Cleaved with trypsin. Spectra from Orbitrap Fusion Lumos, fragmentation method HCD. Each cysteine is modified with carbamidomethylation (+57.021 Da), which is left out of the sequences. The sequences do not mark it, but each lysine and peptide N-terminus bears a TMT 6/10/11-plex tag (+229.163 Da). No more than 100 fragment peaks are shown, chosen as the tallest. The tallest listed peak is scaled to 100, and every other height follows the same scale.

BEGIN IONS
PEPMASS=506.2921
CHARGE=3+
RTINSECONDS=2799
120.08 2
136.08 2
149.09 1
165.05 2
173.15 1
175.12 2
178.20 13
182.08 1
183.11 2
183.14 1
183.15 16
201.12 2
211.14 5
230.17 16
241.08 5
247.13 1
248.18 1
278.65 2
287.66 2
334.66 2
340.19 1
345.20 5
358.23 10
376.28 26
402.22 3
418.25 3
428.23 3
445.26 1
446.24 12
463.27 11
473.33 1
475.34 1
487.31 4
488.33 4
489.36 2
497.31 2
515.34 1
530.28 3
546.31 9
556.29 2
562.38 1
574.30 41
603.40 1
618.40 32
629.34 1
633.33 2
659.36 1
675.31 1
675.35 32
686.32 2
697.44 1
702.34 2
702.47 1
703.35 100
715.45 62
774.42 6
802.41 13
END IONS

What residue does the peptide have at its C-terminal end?
K, that is, lysine.

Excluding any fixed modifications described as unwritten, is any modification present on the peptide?
No, none to report.

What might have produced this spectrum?
DTQEVPLEK - firm, 99%

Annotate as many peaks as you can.
703.35 -> b4; 715.45 -> y4; 574.30 -> b3; 675.35 -> a4; 618.40 -> y3; 376.28 -> y1; 183.15 -> internal PL-CO; 230.17 -> tag ion; 802.41 -> b5; 446.24 -> b2; 358.23 -> y4++; 546.31 -> a3; 774.42 -> a5; 345.20 -> b1; 211.14 -> internal PL; 487.31 -> y2-H2O; 418.25 -> a2; 428.23 -> b2-H2O; 556.29 -> b3-H2O; 686.32 -> b4-NH3; 340.19 -> internal PLE; 697.44 -> y4-H2O

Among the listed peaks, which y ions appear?
y1, y3 and y4.

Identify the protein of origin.
YTH domain-containing family protein 1 (Ythdf1, P59326), residues 507 to 515; it is shared, with other genes numbering 2.

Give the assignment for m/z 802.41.
m/z 802.41 corresponds to b5, i.e. the first 5 residues (DTQEV), charge 1+.

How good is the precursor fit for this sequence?
Calculated m/z 506.2923 implies an error of -0.4 ppm.